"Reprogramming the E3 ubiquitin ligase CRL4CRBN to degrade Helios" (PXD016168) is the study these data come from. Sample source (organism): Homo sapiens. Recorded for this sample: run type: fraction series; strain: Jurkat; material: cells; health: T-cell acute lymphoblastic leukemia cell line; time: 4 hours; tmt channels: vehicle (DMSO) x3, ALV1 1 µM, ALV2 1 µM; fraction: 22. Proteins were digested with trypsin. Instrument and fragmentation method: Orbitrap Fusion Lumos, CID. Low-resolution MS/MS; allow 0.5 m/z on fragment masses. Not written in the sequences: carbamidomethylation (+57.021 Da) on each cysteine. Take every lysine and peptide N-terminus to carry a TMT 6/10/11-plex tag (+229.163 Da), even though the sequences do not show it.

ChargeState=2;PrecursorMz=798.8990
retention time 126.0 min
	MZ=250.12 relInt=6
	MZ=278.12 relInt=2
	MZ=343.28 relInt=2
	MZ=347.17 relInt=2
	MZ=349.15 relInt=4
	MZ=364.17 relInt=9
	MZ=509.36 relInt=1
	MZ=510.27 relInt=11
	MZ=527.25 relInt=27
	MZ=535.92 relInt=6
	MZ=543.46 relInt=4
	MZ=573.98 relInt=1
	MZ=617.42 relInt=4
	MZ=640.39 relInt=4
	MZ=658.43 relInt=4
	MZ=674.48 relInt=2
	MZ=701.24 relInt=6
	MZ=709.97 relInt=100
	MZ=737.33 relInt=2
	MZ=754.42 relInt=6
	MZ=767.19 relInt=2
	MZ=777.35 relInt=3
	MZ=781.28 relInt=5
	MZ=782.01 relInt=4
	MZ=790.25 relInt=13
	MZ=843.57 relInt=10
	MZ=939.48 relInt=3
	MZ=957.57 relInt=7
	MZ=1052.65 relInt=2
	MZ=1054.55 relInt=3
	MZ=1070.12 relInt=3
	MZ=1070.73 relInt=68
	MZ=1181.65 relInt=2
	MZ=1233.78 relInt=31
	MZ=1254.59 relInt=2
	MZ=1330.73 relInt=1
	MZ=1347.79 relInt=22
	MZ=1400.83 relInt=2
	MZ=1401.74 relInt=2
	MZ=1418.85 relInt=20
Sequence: LSLDGQNIYNAC
ID confidence: firm
Also possible: -
Mods: only the fixed ones
Calculated mass: 1595.7816 Da
Mass error: +1.1 ppm
Matched intensity: 65%
Bonds covered: 9 of 11
Protein match: Polypyrimidine tract-binding protein 1 (PTBP1, P26599)
Position in protein: 239-250
Precursor neutral mass: 1595.783 Da
Order not shown by the fragments: S2-L3, G5-Q6
Fragment annotation: [(250.12, "y2"), (343.28, "b1"), (347.17, "y3-NH3"), (364.17, "y3"), (509.36, "y4-H2O"), (510.27, "y4-NH3"), (527.25, "y4"), (543.46, "b3"), (640.39, "y5"), (658.43, "b4"), (737.33, "y6-NH3"), (754.42, "y6"), (790.25, "parent-H2O++"), (843.57, "b6"), (939.48, "y8"), (957.57, "b7"), (1052.65, "b8-H2O"), (1054.55, "y9"), (1070.73, "b8"), (1233.78, "b9"), (1254.59, "y11"), (1330.73, "b10-NH3"), (1347.79, "b10"), (1400.83, "b11-H2O"), (1401.74, "b11-NH3"), (1418.85, "b11")]